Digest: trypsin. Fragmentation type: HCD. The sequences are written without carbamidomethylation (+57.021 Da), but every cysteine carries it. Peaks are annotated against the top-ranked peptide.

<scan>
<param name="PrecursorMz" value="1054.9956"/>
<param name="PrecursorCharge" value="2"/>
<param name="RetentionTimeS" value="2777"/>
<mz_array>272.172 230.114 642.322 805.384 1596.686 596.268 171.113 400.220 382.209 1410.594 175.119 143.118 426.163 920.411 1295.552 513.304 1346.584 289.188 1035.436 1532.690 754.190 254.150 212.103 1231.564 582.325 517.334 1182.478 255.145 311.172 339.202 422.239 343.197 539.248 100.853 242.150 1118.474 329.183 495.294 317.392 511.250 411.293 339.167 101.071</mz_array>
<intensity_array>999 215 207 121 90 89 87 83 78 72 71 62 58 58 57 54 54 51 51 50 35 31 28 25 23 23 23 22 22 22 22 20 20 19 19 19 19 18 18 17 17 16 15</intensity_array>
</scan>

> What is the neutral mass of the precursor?
The neutral mass is 2107.977 Da, from (m/z − 1.00728) × 2.

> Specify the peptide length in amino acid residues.
Its length is 19 residues.

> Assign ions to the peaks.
{"y1": 175.119, "y2": 272.172, "y6": 642.322, "y7": 805.384, "y8": 920.411, "y9": 1035.436, "y10": 1182.478, "y11": 1295.552, "y12": 1410.594, "y14": 1596.686, "b2": 171.113, "b4": 400.220, "b5": 513.304, "y2-NH3": 255.145, "y10-CH4SO": 1118.474, "y11-CH4SO": 1231.564, "y12-CH4SO": 1346.584, "y14-CH4SO": 1532.690, "b3-H2O": 254.150, "b4-H2O": 382.209, "b5-H2O": 495.294, "b6-H2O": 582.325, "a2": 143.118, "int TQ-H2O": 212.103, "int TQ": 230.114, "int QI": 242.150, "int VTQ-H2O": 311.172, "int VTQ": 329.183, "int TQI": 343.197, "imm(Q)": 101.071}

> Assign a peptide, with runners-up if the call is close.
AVTQISVDLM[Oxidation]DDYPASDPR (99%)

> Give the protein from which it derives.
Nuclear pore complex protein Nup133 (NUP133, Q8WUM0, Homo sapiens), residues 560 to 578.